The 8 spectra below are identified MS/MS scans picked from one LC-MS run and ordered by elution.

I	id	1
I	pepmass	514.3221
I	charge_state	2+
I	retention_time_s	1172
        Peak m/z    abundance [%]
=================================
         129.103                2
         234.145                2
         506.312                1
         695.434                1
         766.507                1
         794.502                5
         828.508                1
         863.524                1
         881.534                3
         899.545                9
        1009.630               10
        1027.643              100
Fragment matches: 129.103 y1-H2O+, 234.145 y2+, 695.434 b6+, 766.507 a7+, 794.502 b7+, 828.508 y7+, 863.524 b8-H2O+, 881.534 b8+, 899.545 y8+, 1027.643 precursor+
Interpretation: KANRPKVSK
Estimated confidence: 99%
Error: -0.2 ppm
Share of listed intensity explained: 91%
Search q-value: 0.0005
Organism: Homo sapiens
Neutral mass: 1026.630 Da

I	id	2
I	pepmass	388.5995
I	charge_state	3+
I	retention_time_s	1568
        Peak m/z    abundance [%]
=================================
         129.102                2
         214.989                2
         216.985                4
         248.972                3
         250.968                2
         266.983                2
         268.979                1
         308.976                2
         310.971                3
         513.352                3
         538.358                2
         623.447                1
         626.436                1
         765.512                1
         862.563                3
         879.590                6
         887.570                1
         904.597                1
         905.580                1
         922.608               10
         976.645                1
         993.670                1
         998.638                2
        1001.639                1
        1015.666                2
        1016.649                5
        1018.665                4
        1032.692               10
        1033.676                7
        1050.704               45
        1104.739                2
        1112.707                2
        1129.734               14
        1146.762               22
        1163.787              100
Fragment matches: 513.352 y4+, 538.358 b4+, 626.436 y5+, 765.512 y6-NH3+, 862.563 y7-NH3+, 879.590 y7+, 887.570 b7-NH3+, 904.597 b7+, 1015.666 b8-NH3+, 1018.665 y8-NH3+, 1032.692 b8+, 1163.787 precursor+
Interpretation: KRPRLPRKL
Estimated confidence: 90%
Error: -0.7 ppm
Share of listed intensity explained: 50%
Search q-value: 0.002
Organism: Homo sapiens
Neutral mass: 1162.777 Da

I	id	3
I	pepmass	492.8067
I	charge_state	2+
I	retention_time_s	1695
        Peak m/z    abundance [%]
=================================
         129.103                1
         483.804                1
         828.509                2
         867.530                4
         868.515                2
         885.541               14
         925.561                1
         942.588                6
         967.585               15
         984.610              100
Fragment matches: 483.804 precursor-H2O++, 828.509 y7+, 867.530 b7+, 984.610 precursor+
Interpretation: RRGEVLRV
Estimated confidence: 90%
Error: +0.0 ppm
Share of listed intensity explained: 73%
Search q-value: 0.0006
Organism: Homo sapiens
Neutral mass: 983.599 Da

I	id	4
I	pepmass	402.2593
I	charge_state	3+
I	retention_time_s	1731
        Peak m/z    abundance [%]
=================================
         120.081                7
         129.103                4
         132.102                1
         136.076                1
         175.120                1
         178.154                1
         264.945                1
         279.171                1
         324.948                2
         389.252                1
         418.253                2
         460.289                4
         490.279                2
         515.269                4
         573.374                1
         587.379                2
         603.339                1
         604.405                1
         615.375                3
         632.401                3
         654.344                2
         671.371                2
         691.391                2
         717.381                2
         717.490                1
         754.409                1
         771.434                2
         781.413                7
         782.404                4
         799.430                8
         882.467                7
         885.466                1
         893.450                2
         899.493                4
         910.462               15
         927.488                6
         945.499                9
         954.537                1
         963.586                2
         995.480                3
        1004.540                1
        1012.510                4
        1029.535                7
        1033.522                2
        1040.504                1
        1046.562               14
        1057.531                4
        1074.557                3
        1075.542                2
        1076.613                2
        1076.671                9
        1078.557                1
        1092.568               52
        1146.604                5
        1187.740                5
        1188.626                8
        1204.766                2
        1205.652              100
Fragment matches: 175.120 y1+, 389.252 y3+, 460.289 y4+, 573.374 y5+, 604.405 a5+, 615.375 b5-NH3+, 632.401 b5+, 963.586 y8+, 1076.671 y9+, 1204.766 precursor+
Interpretation: KIRPHIATLR
Estimated confidence: 90%
Error: -0.3 ppm
Share of listed intensity explained: 8%
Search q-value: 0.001
Organism: Homo sapiens
Neutral mass: 1203.756 Da

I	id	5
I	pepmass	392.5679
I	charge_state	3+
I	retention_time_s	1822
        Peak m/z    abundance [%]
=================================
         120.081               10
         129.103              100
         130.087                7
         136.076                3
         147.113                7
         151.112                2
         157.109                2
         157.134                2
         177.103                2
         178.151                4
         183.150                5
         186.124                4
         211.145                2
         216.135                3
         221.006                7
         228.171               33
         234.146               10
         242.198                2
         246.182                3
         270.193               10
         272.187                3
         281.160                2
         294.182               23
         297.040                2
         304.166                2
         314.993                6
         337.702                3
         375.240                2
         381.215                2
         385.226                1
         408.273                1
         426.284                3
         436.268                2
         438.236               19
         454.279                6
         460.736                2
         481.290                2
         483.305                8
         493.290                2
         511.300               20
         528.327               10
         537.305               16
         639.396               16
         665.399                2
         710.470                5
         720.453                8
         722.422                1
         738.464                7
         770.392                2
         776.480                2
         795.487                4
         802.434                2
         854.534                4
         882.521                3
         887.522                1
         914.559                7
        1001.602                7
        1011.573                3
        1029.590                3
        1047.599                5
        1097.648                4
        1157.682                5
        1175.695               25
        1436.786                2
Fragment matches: 120.081 immonium F, 129.103 y1-H2O+, 130.087 y1-NH3+, 147.113 y1+, 216.135 y2-H2O+, 234.146 y2+, 242.198 a2+, 270.193 b2+, 304.166 VGF internal, 381.215 y3+, 426.284 a4+, 436.268 b4-H2O+, 438.236 y4+, 454.279 b4+, 483.305 a5+, 493.290 b5-H2O+, 511.300 b5+, 537.305 y5+, 639.396 b6+, 665.399 y6+, 710.470 a7+, 720.453 b7-H2O+, 722.422 y7+, 738.464 b7+, 795.487 b8+, 1011.573 b10-H2O+, 1029.590 b10+, 1175.695 precursor+
Interpretation: RLPSGKVGFSK
Estimated confidence: 99%
Error: -0.3 ppm
Share of listed intensity explained: 64%
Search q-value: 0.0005
Organism: Homo sapiens
Neutral mass: 1174.682 Da

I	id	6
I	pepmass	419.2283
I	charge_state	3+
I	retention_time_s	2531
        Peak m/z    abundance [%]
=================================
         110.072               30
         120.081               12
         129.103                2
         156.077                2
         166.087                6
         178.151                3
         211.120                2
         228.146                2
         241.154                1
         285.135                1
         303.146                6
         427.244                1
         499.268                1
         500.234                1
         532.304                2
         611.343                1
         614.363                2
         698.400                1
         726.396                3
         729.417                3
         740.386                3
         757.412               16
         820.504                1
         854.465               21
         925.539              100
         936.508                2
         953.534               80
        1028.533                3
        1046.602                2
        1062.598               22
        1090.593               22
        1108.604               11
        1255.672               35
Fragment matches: 110.072 immonium H, 120.081 immonium F, 166.087 y1+, 211.120 b2-NH3+, 228.146 b2+, 241.154 b4++, 285.135 y2-H2O+, 303.146 y2+, 499.268 y4+, 611.343 b5-NH3+, 726.396 PRFEPV internal, 729.417 a6+, 740.386 b6-NH3+, 757.412 b6+, 854.465 b7+, 925.539 a8+, 936.508 b8-NH3+, 953.534 b8+, 1028.533 y8+, 1062.598 a9+, 1090.593 b9+, 1255.672 precursor+
Interpretation: ARPRFEPVHF
Estimated confidence: 99%
Error: +0.7 ppm
Share of listed intensity explained: 93%
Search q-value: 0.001
Organism: Homo sapiens
Neutral mass: 1254.663 Da

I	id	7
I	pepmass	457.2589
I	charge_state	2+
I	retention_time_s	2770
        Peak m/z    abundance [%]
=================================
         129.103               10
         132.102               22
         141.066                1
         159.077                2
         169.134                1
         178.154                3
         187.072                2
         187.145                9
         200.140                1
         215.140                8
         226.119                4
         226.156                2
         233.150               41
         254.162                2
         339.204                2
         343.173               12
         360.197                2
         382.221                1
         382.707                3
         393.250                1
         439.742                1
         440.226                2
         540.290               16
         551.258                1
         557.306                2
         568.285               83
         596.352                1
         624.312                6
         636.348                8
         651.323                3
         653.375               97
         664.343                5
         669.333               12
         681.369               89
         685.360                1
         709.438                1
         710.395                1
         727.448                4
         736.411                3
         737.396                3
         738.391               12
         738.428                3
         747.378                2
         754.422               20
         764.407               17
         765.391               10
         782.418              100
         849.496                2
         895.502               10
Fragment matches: 132.102 y1+, 159.077 a2+, 187.072 b2+, 215.140 y2-H2O+, 226.119 PQ internal, 233.150 y2+, 254.162 RP internal, 339.204 PQI internal, 343.173 b3+, 382.221 RPQ internal, 382.707 b7-H2O++, 440.226 b4+, 540.290 a5+, 551.258 b5-NH3+, 568.285 b5+, 653.375 a6+, 664.343 b6-NH3+, 681.369 b6+, 709.438 y6-H2O+, 727.448 y6+, 754.422 a7+, 764.407 b7-H2O+, 765.391 b7-NH3+, 782.418 b7+
Interpretation: GERPQITI
Estimated confidence: 99%
Error: +0.4 ppm
Share of listed intensity explained: 84%
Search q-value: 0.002
Organism: Homo sapiens
Neutral mass: 912.503 Da

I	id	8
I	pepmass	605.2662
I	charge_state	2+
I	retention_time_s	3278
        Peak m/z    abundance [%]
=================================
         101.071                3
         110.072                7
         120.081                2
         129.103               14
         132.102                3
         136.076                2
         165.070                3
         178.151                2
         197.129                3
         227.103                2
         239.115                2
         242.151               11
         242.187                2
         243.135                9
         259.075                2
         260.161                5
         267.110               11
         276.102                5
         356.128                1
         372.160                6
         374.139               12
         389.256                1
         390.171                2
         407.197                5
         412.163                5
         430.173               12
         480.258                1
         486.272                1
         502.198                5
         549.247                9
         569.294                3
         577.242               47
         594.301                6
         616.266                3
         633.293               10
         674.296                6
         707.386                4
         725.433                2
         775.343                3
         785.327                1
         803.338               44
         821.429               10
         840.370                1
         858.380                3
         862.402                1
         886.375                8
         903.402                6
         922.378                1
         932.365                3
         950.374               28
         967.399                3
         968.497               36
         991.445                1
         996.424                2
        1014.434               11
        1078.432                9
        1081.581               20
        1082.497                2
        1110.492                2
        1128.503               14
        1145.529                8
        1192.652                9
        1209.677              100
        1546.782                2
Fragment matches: 101.071 immonium Q, 110.072 immonium H, 120.081 immonium F, 132.102 y1+, 136.076 immonium Y, 239.115 a2+, 242.151 y2-H2O+, 243.135 y2-NH3+, 260.161 y2+, 267.110 b2+, 356.128 PEM[Oxidation]-H2O internal, 374.139 PEM[Oxidation] internal, 390.171 y3-NH3+, 407.197 y3+, 412.163 b3-H2O+, 430.173 b3+, 502.198 PEM[Oxidation]Q internal, 549.247 a4+, 569.294 y5-CH4SO+, 577.242 b4+, 616.266 y5-NH3+, 633.293 y5+, 674.296 b5+, 775.343 a6+, 785.327 b6-H2O+, 803.338 b6+, 886.375 b7-CH4SO+, 922.378 a7+, 932.365 b7-H2O+, 950.374 b7+, 1014.434 b8-CH4SO+, 1078.432 b8+
Interpretation: HEYFPEM[Oxidation]QI
Estimated confidence: 99%
Error: +0.5 ppm
Share of listed intensity explained: 51%
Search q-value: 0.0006
Organism: Homo sapiens
Neutral mass: 1208.518 Da

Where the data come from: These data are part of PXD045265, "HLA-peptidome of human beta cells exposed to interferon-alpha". Organism: Homo sapiens. Recorded for this sample: strain: ECN90 beta-cell line; material: pancreatic beta cells; treatment: interferon-alpha; fraction: odd HPLC fractions pool. Data were acquired on peptides that had not been treated with a protease. The mass spectrometer was Q Exactive HF.